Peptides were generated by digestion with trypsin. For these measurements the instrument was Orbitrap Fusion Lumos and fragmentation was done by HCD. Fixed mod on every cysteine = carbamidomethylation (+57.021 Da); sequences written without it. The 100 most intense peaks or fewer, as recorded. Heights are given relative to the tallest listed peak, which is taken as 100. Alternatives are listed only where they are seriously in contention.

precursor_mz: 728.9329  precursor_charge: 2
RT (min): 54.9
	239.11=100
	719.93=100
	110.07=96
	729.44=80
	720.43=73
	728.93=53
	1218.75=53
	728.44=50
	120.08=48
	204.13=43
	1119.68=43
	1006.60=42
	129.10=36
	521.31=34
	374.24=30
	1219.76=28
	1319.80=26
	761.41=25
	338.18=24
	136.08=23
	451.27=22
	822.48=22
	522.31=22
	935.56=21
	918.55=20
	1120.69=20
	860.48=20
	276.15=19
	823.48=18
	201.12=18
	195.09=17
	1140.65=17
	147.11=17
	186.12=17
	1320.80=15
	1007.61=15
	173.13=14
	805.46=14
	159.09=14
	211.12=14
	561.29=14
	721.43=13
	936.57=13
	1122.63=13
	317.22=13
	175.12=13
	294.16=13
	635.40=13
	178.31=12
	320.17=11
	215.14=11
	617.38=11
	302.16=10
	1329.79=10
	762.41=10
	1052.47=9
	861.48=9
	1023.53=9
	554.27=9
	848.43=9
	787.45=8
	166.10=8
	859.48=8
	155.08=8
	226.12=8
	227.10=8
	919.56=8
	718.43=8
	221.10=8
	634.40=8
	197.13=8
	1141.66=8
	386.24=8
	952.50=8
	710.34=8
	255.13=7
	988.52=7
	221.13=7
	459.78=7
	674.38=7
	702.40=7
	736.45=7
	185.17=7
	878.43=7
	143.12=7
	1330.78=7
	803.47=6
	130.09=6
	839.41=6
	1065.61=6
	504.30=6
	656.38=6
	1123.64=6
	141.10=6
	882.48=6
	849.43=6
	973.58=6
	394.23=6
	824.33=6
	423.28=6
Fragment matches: y1 +K 147.11 | y2 +G 204.13 | y3 +I 317.22 | y4 +G 374.24 | y5 +F 521.31 | y6 +I 634.40 | y8 +TS 822.48 | y9 +L 935.56 | y10 +A 1006.60 | y11 +I 1119.68 | y12 +V 1218.75 | y13 +T 1319.80 | b2 +HT 239.11 | b3 +V 338.18 | b4 +I 451.27 | b6 +AL 635.40 | b7 +T 736.45 | b11 1140.65 | y1-H2O 129.10 | y1-NH3 130.09 | y2-H2O 186.12 | b2-H2O 221.10 | b3-H2O 320.17 | b5-H2O 504.30 | b6-H2O 617.38 | b7-H2O 718.43 | b8-H2O 805.46 | b9-H2O 918.55 | b9-H2O^2+ 459.78 | b10-H2O 1065.61 | b11-H2O 1122.63 | a2 211.12 | p-H2O^2+ 719.93 | p^2+ 728.93 | TV-CO internal 173.13 | LT-H2O internal 197.13 | TV internal 201.12 | LT internal 215.14 | imm(H) 110.07 | imm(F) 120.08 | p-H2O^2+ iso1 720.43 | b9-H2O iso1 919.56 | y9 iso1 936.57 | y10 iso1 1007.61 | y11 iso1 1120.69 | b11-H2O iso1 1123.64 | b11 iso1 1141.66 | y12 iso1 1219.76 | y13 iso1 1320.80
Candidate peptides:
  HTVIALTSIFGIGK, 99%
Chemical formula: C68H113N17O18
Calculated monoisotopic mass: 1455.8449 Da
Error: +4.3 ppm
Matched intensity: 67%
Cleavages seen: 13 of 13
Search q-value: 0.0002
Neutral mass: 1455.851 Da
Order not shown by the fragments: none